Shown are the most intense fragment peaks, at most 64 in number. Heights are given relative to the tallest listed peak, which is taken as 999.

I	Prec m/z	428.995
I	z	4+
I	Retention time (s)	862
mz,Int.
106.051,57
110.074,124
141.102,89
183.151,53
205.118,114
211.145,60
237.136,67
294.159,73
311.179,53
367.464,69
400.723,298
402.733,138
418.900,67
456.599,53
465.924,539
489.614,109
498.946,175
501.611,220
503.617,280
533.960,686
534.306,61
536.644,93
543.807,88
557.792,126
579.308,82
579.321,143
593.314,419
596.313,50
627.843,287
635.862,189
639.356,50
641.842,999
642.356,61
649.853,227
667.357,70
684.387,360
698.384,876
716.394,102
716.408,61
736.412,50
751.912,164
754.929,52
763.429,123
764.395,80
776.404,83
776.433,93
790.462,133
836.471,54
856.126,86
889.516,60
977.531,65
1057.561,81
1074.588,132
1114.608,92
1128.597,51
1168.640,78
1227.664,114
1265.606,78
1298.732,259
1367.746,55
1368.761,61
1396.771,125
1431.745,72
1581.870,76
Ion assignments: [(106.051, "y1"), (205.118, "y2"), (836.471, "y8"), (639.356, "y12++"), (716.394, "y14++"), (751.912, "y15++"), (501.611, "y15+++"), (533.960, "y16+++"), (400.723, "y16++++"), (211.145, "b2"), (776.433, "b8"), (698.384, "b14++"), (465.924, "b14+++"), (754.929, "b15++"), (503.617, "b15+++"), (536.644, "b16+++"), (1581.870, "y16-H2O"), (183.151, "a2"), (311.179, "internal GPR"), (596.313, "internal PSTPGR"), (110.074, "imm H")]
Best candidate: LPAGPRPSTPGRAHLVS, probability 99%
Modifications: none
Elemental formula: C75H125N25O21
Calculated mass: 1711.9482 Da
Share of listed intensity explained: 41%
Bond coverage: 9 of 16
From protein: C-C chemokine receptor type 10 (CCR10, P46092)
Position in protein: 146-162
Protein's organism: Homo sapiens
Stretches of unproven order: G4-P5, R6-S8, P10-H14

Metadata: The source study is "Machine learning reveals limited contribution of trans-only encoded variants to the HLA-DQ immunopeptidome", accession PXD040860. This one is from Homo sapiens. HLA-DQ-bound peptides were purified with an HLA-DQ-specific antibody from 16 HLA-homozygous B lymphoblastoid cell lines covering 14 frequent HLA-DQ molecules. The data were used to train and evaluate a peptide presentation predictor and to test whether trans-only HLA-DQ alpha/beta variants contribute to the HLA-DQ immunopeptidome. Each cell line's eluate was fractionated by reversed-phase HPLC, and each fraction was run separately. Experimental condition: run type: fraction series; strain: IHW09043; material: HLA-homozygous B lymphoblastoid cells; medium: RPMI with 15% fetal bovine serum and sodium pyruvate; extract: HLA-DQ-bound peptides (SPVL3 antibody affinity eluate); fraction: RP-HPLC fraction 17. Protease digestion: not performed. The measurements were made on TripleTOF 5600.